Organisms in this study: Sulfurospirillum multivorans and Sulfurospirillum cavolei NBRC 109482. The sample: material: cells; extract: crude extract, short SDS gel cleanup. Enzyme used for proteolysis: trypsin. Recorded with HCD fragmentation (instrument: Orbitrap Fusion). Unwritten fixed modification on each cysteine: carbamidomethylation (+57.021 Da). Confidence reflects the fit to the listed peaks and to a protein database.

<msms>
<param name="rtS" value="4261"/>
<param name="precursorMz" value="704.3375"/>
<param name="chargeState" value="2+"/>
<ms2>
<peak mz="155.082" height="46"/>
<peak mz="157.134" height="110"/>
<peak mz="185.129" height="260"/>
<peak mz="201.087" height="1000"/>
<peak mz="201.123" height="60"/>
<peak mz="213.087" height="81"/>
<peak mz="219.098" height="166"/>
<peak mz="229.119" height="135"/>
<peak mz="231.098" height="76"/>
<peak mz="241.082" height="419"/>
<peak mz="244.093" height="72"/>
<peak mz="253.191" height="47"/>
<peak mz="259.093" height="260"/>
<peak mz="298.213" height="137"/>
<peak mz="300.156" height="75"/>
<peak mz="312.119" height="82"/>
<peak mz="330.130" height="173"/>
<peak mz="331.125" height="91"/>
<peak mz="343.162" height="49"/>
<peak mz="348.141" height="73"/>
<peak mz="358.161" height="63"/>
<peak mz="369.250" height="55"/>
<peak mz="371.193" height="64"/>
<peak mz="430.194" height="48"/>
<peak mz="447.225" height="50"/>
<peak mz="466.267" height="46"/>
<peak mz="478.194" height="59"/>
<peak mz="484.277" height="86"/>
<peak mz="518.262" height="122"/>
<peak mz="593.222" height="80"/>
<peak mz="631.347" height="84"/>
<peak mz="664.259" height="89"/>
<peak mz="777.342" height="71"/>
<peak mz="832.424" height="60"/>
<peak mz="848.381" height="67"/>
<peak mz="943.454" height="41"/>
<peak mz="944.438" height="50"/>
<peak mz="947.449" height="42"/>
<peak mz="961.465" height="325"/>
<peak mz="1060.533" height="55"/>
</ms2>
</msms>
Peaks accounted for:
- 219.098: y2
- 348.141: y3
- 185.129: b2
- 298.213: b3
- 369.250: b4
- 484.277: b5
- 631.347: b6
- 832.424: b8
- 961.465: b9
- 1060.533: b10
- 201.087: y2-H2O
- 330.130: y3-H2O
- 466.267: b5-H2O
- 943.454: b9-H2O
- 944.438: b9-NH3
- 157.134: a2
- 201.123: internal EV-CO
- 229.119: internal EV
- 231.098: internal EE-CO
- 241.082: internal EE-H2O
- 244.093: internal NE
- 259.093: internal EE
- 300.156: internal IAD
- 331.125: internal SNE
- 343.162: internal NEV
- 358.161: internal EVE
- 371.193: internal AIAD
- 430.194: internal SNEV
- 447.225: internal IADF
- 478.194: internal FSNE
Best hit: LAIADFSNEVEEA (prob. 99%)
Calculated monoisotopic mass: 1406.6565 Da; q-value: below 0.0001; Residues the ladder does not order: L1-A2, S7-N8, E12-A13